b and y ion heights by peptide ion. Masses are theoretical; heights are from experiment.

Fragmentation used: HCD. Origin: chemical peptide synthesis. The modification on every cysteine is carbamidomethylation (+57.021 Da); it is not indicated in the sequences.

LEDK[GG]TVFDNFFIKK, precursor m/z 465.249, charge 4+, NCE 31
[130.102,0.03] (y(3)+++)
[147.113,0.17] (y(1))
[243.134,0.31] (b(2))
[275.208,0.30] (y(2))
[300.653,0.03] (b(4)++)
[341.718,0.03] (y(5)++)
[351.177,0.05] (b(5)++)
[353.527,0.03] (y(8)+++)
[358.161,0.11] (b(3))
[388.292,0.18] (y(3))
[398.739,0.15] (y(6)++)
[456.253,0.26] (y(7)++)
[529.787,1.00] (y(8)++)
[535.360,0.37] (y(4))
[579.321,0.14] (y(9)++)
[582.302,0.02] (y(13)+++)
[600.299,0.03] (b(4))
[629.845,0.12] (y(10)++)
[682.429,0.20] (y(5))
[701.346,0.15] (b(5))
[796.472,0.27] (y(6))
[800.415,0.05] (b(6))
[911.499,0.36] (y(7))
[1058.567,0.16] (y(8))

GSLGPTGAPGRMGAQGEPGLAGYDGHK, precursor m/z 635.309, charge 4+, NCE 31
[145.061,0.04] (b(2))
[147.113,0.04] (y(1))
[258.145,0.06] (b(3))
[284.172,0.04] (y(2))
[310.145,0.03] (y(5)++)
[315.166,0.22] (b(4))
[338.656,0.07] (y(6)++)
[341.193,0.16] (y(3))
[374.175,0.21] (y(7)++)
[430.717,0.06] (y(8)++)
[456.220,0.12] (y(4))
[459.227,0.02] (y(9)++)
[507.754,1.00] (y(10)++)
[513.267,0.05] (b(6))
[541.774,0.04] (b(12)++)
[570.288,0.07] (b(7))
[572.275,0.01] (y(11)++)
[619.283,0.09] (y(5))
[633.304,0.15] (y(19)+++)
[641.325,0.05] (b(8))
[669.833,0.02] (b(15)++)
[676.305,0.70] (y(6))
[698.344,0.10] (b(16)++)
[709.673,0.02] (y(22)+++)
[742.024,0.30] (y(23)+++)
[747.342,0.67] (y(7))
[761.031,0.06] (y(24)+++)
[762.865,0.10] (b(17)++)
[839.902,0.12] (b(19)++)
[860.426,0.09] (y(8))
[896.444,0.03] (b(20)++)
[900.926,0.02] (y(18)++)
[917.448,0.19] (y(9))
[949.452,0.52] (y(19)++)
[984.971,0.03] (y(20)++)
[1013.482,0.27] (y(21)++)
[1014.500,0.69] (y(10))
[1064.005,0.15] (y(22)++)
[1200.564,0.04] (y(12))

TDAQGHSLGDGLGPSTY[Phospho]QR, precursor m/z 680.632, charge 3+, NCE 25
[175.119,0.02] (y(1))
[217.082,0.07] (b(2))
[288.119,0.02] (b(3))
[303.178,0.03] (y(2))
[367.647,0.03] (y(5)++)
[416.178,1.00] (b(4))
[444.684,0.90] (y(7)++)
[491.715,0.02] (b(10)++)
[501.226,0.06] (y(8)++)
[520.226,0.13] (b(11)++)
[529.737,0.03] (y(9)++)
[546.207,0.09] (y(3))
[576.768,0.08] (b(12)++)
[605.278,0.09] (b(13)++)
[610.258,0.03] (b(6))
[615.761,0.02] (y(11)++)
[647.255,0.15] (y(4))
[697.290,0.03] (b(7))
[734.287,0.22] (y(5))
[810.374,0.05] (b(8))
[812.859,0.04] (y(15)++)
[831.340,0.54] (y(6))
[867.396,0.03] (b(9))
[876.889,0.02] (y(16)++)
[888.361,0.53] (y(7))
[912.407,0.08] (y(17)++)
[969.921,0.01] (y(18)++)
[982.422,0.07] (b(10))
[1039.444,0.31] (b(11))
[1058.467,0.02] (y(9))
[1152.528,0.43] (b(12))
[1209.549,0.34] (b(13))

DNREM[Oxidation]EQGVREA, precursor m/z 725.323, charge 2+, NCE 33
[230.077,0.02] (b(2))
[375.199,0.03] (y(3))
[386.178,0.04] (b(3))
[474.267,0.02] (y(4))
[515.221,0.03] (b(4))
[531.289,0.04] (y(5))
[610.788,0.03] (y(10)++)
[616.278,0.06] (b(10)++)
[659.347,0.09] (y(6))
[667.810,1.00] (y(11)++)
[680.799,0.07] (b(11)++)
[788.390,0.04] (y(7))
[791.299,0.06] (b(6))
[919.357,0.02] (b(7))
[976.379,0.03] (b(8))

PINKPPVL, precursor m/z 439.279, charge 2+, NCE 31
[132.102,0.04] (y(1))
[211.144,0.10] (b(2))
[231.170,0.02] (y(2))
[275.671,0.13] (b(5)++)
[324.197,0.13] (b(6)++)
[325.187,0.05] (b(3))
[328.223,0.05] (y(3))
[373.732,0.05] (b(7)++)
[425.276,1.00] (y(4))
[453.282,0.07] (b(4))
[550.335,0.06] (b(5))
[553.371,0.07] (y(5))
[667.414,0.15] (y(6))
[746.456,0.02] (b(7))
[780.498,0.07] (y(7))

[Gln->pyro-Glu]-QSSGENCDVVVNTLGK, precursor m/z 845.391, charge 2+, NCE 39
[147.113,0.41] (y(1))
[199.071,0.06] (b(2))
[204.134,1.00] (y(2))
[286.103,0.10] (b(3))
[317.218,0.51] (y(3))
[343.125,0.23] (b(4))
[418.266,0.61] (y(4))
[472.167,0.28] (b(5))
[532.309,0.56] (y(5))
[586.210,0.12] (b(6))
[631.377,0.52] (y(6))
[730.446,0.41] (y(7))
[746.241,0.15] (b(7))
[829.514,0.12] (y(8))
[944.541,0.14] (y(9))
[1104.572,0.05] (y(10))
[1218.615,0.04] (y(11))